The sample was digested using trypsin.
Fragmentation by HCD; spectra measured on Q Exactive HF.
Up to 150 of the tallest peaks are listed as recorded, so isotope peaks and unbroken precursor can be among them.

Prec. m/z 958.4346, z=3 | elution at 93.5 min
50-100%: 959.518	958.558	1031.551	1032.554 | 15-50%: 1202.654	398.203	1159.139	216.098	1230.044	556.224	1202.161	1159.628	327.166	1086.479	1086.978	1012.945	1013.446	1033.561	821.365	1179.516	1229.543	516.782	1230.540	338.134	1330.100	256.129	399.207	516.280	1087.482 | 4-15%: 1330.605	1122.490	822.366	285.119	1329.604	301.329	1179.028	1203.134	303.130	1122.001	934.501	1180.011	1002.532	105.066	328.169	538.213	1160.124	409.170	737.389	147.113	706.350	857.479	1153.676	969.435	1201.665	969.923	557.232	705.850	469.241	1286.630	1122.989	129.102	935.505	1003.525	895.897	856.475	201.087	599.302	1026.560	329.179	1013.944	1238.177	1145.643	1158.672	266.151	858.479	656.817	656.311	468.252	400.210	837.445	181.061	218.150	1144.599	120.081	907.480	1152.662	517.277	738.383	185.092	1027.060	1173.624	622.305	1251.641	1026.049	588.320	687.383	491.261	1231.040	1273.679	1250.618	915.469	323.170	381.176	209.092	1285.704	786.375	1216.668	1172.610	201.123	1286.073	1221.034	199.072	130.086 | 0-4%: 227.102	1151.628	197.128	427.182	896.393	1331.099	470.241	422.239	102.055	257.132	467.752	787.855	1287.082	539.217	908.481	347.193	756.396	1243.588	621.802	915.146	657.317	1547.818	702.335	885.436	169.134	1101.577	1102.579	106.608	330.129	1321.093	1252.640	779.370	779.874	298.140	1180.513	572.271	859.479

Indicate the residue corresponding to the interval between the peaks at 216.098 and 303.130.
Gap of 87.032 observed, consistent with residue mass 87.032 for serine (S).

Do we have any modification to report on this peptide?
Modifications to report: none.

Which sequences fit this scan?
SQSLTNAFSFSESSFFRSSANEDEAK (0.99)

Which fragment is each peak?
| m/z | ion |
|---|---|
| 102.055 | Imm-E |
| 120.081 | Imm-F |
| 129.102 | y1-H2O |
| 130.086 | y1-NH3 |
| 147.113 | y1 |
| 199.072 | b2-NH3 |
| 201.123 | y2-NH3 |
| 216.098 | b2 |
| 218.150 | y2 |
| 285.119 | b3-H2O |
| 303.130 | b3 |
| 329.179 | y3-H2O |
| 347.193 | y3 |
| 398.203 | b4-H2O |
| 399.207 | b4-H2O isotope |
| 400.210 | b4-H2O 2nd isotope |
| 787.855 | y14^2+ |
| 895.897 | y16^2+ |
| 896.393 | y16^2+ isotope |
| 969.435 | y17^2+ |
| 1012.945 | y18^2+ |
| 1013.446 | y18^2+ isotope |
| 1013.944 | y18^2+ 2nd isotope |
| 1086.479 | y19^2+ |
| 1086.978 | y19^2+ isotope |
| 1087.482 | y19^2+ 2nd isotope |
| 1122.001 | y20^2+ |
| 1179.028 | y21^2+ |
| 1229.543 | y22^2+ |
| 1230.044 | y22^2+ isotope |
| 1230.540 | y22^2+ 2nd isotope |
| 1231.040 | y22^2+ 3rd isotope |
| 1321.093 | y24-NH3^2+ |
| 1329.604 | y24^2+ |
| 1330.100 | y24^2+ isotope |
| 1330.605 | y24^2+ 2nd isotope |
| 1331.099 | y24^2+ 3rd isotope |

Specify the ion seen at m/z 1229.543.
m/z 1229.543 is identified as y22^2+, representing the last 22 residues (TNAFSFSESSFFRSSANEDEAK), charge 2+.

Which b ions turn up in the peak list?
b2 and b3.